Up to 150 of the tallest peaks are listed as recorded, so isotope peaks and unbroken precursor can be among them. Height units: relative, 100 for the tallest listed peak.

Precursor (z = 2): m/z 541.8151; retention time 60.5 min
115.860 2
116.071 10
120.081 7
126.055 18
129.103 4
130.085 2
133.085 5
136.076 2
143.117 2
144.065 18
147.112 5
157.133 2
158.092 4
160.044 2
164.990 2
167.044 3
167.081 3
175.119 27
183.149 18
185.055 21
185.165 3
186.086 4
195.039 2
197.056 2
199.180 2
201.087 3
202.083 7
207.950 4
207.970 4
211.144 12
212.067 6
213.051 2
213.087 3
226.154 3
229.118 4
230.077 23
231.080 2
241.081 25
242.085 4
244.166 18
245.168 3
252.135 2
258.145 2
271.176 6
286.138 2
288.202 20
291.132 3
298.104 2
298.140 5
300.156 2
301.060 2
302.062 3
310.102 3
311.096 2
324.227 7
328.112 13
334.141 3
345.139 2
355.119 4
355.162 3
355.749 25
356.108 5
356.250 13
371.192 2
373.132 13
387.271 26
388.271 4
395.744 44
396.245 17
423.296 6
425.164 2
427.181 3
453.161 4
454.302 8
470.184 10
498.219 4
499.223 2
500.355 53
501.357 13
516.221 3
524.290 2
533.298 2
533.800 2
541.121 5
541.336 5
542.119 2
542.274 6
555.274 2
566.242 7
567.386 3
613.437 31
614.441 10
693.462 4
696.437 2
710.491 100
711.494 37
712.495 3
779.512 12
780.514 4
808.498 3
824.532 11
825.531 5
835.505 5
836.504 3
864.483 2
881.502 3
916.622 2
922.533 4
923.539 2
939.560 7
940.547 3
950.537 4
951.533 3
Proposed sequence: [Acetyl]-TDNPLLVLR
Probability: 0.99
Mass error: +2.3 ppm
Matched intensity: 62%
Precursor neutral mass: 1081.616 Da
Order not fixed by the main ion series: none
Identified fragments:
a1	116.071
b1	144.065
y1-NH3	158.092
y1	175.119
internal PL-CO	183.149
internal DN-CO	202.083
internal PL	211.144
internal DN	230.077
internal DN iso1	231.080
b2-H2O	241.081
b2-H2O iso1	242.085
y2-NH3	271.176
y2	288.202
internal PLL	324.227
a3	345.139
y6++	355.749
b3-NH3	356.108
y6++ iso1	356.250
b3	373.132
y3	387.271
y3 iso1	388.271
internal PLLV	423.296
b4-NH3	453.161
b4	470.184
y4	500.355
y4 iso1	501.357
precursor-NH3++	533.298
precursor-NH3++ iso1	533.800
b5-NH3	566.242
y5	613.437
y5 iso1	614.441
y6-NH3	693.462
y6	710.491
y6 iso1	711.494
y6 iso2	712.495
y7	824.532
y7 iso1	825.531
y8-NH3	922.533
y8-NH3 iso1	923.539
y8	939.560

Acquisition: Enzyme used for proteolysis: trypsin. The mass spectrometer used was Q Exactive, with HCD as the fragmentation method.